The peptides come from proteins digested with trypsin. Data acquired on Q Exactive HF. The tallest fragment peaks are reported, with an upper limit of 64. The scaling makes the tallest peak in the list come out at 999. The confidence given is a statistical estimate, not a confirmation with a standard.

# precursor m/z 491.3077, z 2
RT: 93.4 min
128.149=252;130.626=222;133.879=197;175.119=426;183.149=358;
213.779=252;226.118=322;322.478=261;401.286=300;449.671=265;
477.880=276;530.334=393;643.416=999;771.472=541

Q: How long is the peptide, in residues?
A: Number of residues: 8.

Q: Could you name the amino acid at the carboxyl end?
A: That is arginine (R).

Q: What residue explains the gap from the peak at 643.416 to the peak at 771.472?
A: The spacing comes out at 128.056. That corresponds to glutamine (Q), residue mass 128.059.

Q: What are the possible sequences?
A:
* LPQIELLR | 99%

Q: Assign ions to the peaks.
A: y1 175.12; y3 401.29; y4 530.33; y5 643.42; y6 771.47; a2 183.15; int. PQ 226.12

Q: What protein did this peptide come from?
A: Bifunctional uridylyltransferase/uridylyl-removing enzyme (glnD, B4F2D5, Proteus mirabilis), residues 492 to 499.

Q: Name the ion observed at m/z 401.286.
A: m/z 401.286 is assigned as y3, that is, the last 3 residues (LLR), charge 1+.